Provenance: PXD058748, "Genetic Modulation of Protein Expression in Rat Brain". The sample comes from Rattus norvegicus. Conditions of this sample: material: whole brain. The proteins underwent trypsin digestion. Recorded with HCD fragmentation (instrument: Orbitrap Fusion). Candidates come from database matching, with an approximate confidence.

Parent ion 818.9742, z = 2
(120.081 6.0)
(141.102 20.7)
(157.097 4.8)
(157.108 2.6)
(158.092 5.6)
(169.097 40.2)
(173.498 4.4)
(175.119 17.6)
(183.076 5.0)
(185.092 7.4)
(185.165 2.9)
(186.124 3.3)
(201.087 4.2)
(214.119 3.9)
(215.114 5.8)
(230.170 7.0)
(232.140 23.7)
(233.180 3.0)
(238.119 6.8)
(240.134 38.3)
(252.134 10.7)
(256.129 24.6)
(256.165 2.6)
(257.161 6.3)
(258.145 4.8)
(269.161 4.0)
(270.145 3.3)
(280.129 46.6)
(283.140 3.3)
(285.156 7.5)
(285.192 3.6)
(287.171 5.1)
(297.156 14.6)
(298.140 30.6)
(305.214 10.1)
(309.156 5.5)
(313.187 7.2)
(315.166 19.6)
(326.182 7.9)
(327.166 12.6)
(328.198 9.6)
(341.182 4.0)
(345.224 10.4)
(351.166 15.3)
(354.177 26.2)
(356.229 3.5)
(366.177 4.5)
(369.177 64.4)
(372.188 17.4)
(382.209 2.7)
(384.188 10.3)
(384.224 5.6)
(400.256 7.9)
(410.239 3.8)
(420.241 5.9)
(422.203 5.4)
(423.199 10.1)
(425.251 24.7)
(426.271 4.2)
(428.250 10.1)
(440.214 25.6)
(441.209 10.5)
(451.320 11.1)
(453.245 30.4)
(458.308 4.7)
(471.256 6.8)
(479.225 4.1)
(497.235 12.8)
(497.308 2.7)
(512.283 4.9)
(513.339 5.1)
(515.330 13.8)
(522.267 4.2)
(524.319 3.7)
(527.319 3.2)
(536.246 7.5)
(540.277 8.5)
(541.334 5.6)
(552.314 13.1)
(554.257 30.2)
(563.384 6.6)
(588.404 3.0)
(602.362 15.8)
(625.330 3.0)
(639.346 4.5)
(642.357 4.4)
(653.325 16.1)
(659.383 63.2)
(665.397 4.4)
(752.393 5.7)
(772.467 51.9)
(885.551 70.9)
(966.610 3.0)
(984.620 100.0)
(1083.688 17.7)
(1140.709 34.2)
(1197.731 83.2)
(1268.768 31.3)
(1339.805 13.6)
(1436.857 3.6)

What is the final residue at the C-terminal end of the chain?
The residue is arginine (R).

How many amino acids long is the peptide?
18 residues in total.

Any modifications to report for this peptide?
Yes, it is modified: acetylation on the N-terminus.

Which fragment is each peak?
175.119 = y1, 232.140 = y2, 345.224 = y3, 458.308 = y4, 515.330 = y5, 602.362 = y6, 659.383 = y7, 772.467 = y8, 885.551 = y9, 984.620 = y10, 1083.688 = y11, 1140.709 = y12, 1197.731 = y13, 1268.768 = y14, 1339.805 = y15, 1436.857 = y16, 201.087 = b2, 298.140 = b3, 369.177 = b4, 440.214 = b5, 497.235 = b6, 554.257 = b7, 653.325 = b8, 752.393 = b9, 157.108 = y1-H2O, 158.092 = y1-NH3, 215.114 = y2-NH3, 328.198 = y3-NH3, 642.357 = y7-NH3, 966.610 = y10-H2O, 183.076 = b2-H2O, 280.129 = b3-H2O, 351.166 = b4-H2O, 422.203 = b5-H2O, 479.225 = b6-H2O, 536.246 = b7-H2O, 270.145 = a3, 341.182 = a4, 625.330 = a8, 141.102 = PA-CO internal, 157.097 = GV internal, 169.097 = PA internal, 185.092 = SP internal, 214.119 = GGV internal, 238.119 = SPA-H2O internal, 240.134 = PAA internal, 256.129 = SPA internal, 256.165 = GVV internal, 258.145 = IGS internal, 285.156 = AGGV internal, 297.156 = PAAG internal, 313.187 = GGVV internal, 315.166 = IGSG internal, 327.166 = SPAA internal, 354.177 = PAAGG internal, 453.245 = PAAGGV internal

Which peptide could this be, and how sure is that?
#1 (+42.01)-ASPAAGGVVIIGSGLIGR (99%)

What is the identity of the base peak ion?
The signal at m/z 984.620 is annotated y10: the last 10 residues (VIIGSGLIGR), charge 1+.

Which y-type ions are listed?
y1, y2, y3, y4, y5, y6, y7, y8, y9, y10, y11, y12, y13, y14, y15 and y16.

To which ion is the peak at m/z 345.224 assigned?
m/z 345.224 is identified as y3, representing the last 3 residues (IGR), charge 1+.